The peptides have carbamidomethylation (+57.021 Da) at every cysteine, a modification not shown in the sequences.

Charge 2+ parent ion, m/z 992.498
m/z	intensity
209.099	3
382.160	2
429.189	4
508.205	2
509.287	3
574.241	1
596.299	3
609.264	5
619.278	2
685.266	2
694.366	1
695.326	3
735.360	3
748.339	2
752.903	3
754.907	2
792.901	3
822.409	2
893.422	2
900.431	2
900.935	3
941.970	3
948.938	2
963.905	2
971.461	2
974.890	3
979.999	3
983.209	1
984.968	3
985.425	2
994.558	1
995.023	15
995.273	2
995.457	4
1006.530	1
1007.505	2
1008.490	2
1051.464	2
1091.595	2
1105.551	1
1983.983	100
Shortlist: {"AIASGHNDLVIAGGVESMSR": "90%"}
Share of listed intensity explained: 12%
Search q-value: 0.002
Order taken from the database: A1-I2, A3-G5, H6-L9, V10-I11, A12-V15, S17-R20
Interpreted peaks:
609.264 y5
748.339 b8-18
752.903 b16^2
792.901 y15^2
893.422 y9
900.431 y18^2
900.935 y18^2 M+1
1091.595 b11
1105.551 y11

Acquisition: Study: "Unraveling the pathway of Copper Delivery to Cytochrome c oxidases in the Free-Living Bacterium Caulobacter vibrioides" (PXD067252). Species sampled: Caulobacter vibrioides NA1000. Sample details: strain: NA1000; material: whole cells. Digest: trypsin. MS instrument: timsTOF Pro.